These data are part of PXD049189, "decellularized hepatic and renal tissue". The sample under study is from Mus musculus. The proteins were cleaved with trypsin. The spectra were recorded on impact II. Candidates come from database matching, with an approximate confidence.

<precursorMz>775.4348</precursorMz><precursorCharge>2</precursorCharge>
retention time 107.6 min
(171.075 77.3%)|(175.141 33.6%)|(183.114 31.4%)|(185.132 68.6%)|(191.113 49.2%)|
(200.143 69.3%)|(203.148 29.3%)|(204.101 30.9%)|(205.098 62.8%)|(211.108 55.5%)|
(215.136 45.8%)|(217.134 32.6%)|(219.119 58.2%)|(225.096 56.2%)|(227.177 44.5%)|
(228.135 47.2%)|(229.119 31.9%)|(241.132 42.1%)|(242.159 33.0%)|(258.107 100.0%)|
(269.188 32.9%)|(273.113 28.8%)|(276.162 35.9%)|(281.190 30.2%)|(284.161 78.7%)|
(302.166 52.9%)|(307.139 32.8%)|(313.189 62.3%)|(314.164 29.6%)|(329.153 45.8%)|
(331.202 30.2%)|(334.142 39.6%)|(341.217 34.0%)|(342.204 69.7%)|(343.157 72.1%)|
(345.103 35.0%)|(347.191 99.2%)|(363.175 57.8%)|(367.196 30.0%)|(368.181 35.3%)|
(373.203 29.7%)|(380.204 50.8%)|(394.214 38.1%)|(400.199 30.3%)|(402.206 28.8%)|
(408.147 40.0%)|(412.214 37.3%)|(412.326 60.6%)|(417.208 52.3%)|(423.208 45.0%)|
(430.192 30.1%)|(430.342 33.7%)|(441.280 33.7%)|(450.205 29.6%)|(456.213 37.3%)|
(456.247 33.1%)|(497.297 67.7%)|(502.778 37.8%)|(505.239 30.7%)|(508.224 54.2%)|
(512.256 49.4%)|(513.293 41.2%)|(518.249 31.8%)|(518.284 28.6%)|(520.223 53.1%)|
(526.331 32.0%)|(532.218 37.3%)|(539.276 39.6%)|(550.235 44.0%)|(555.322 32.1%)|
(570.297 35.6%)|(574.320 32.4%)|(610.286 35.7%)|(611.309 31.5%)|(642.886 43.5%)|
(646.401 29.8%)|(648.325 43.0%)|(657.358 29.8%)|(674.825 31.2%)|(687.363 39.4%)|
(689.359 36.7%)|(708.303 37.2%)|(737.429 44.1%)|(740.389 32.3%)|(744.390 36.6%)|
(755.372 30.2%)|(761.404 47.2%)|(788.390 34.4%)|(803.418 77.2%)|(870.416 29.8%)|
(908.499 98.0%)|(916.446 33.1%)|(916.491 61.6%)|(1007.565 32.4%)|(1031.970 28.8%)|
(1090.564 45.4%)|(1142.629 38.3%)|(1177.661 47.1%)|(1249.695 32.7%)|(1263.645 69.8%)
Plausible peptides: {"STLAGLVFDWTIVK": 0.55, "none of these": 0.45}
Precursor neutral mass: 1548.855 Da
Annotated peaks: 646.40 = y5; 761.40 = y6; 908.50 = y7; 1007.57 = y8; 1177.66 = y10; 302.17 = b3; 373.20 = b4; 1090.56 = b10; 744.39 = y6-NH3; 171.08 = b2-H2O; 284.16 = b3-H2O; 412.21 = b5-H2O